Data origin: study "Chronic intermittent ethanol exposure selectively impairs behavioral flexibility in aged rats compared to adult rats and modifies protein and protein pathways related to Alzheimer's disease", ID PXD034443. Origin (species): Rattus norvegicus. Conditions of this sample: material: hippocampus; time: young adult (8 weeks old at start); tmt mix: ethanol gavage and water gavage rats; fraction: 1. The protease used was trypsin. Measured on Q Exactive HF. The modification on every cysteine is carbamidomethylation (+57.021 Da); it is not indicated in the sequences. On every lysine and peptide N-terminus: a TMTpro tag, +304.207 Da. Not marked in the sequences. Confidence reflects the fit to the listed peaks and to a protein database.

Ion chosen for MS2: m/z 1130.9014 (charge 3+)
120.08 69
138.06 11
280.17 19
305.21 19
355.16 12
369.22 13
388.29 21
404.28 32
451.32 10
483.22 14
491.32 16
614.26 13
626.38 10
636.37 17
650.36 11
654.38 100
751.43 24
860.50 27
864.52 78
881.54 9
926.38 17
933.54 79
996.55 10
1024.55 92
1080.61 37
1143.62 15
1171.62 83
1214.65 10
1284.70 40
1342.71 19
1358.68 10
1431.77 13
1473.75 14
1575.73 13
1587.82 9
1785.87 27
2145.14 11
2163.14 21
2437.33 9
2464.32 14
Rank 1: VSYPLCFIFSSPLGCKPEQQMMY
Probability correct: 99%
Alternative assignments: none in contention
Modifications: only the fixed ones; Precursor mass error: +0.2 ppm; Backbone bonds with an ion: 13 of 22; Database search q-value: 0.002; Source protein: Glia maturation factor beta (Gmfb, Q63228); Location: 82-104; Neutral mass: 3389.682 Da; Residues whose order the peaks leave open: P12-L13, G14-C15, P17-Y23
Annotation: imm F 120.08, cleaved tag 305.21, int(PEQ) 355.16, b1 404.28, int(PEQQ) 483.22, b2 491.32, int(PEQQM) 614.26, a3 626.38, b3-18 636.37, int(GCK) 650.36, b3 654.38, b4 751.43, int(PLGCK) 860.50, b5 864.52, y7 926.38, a6 996.55, b6 1024.55, a7 1143.62, b7 1171.62, b8 1284.70, y8 1358.68, b9 1431.77, y10 1575.73, b11-18 1587.82, y12 1785.87